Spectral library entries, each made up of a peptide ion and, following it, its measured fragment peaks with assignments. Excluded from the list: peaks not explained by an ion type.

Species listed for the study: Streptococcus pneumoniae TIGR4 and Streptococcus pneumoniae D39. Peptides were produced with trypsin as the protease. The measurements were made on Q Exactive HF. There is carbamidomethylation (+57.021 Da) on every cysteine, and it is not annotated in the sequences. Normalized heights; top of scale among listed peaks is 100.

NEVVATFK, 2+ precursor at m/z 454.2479
72.0815 92 Imm-V
102.0550 35 Imm-E
120.0809 37 Imm-F
129.1028 100 y(1)-H2O
130.0868 62 y(1)-NH3
147.1124 91 y(1)
216.0988 48 a(2)
244.0938 59 b(2)
294.1804 60 y(2)
395.2353 35 y(3)
466.2682 65 y(4)
565.3375 38 y(5)
Probability: 0.99

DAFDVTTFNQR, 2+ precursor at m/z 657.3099
120.0811 100 Imm-F
159.0772 30 a(2)
175.1192 31 y(1)
187.0711 43 b(2)
449.1694 17 b(4)
564.2914 20 y(4)
665.3430 34 y(5)
766.3768 83 y(6)
980.4812 28 y(8)
Probability: 0.99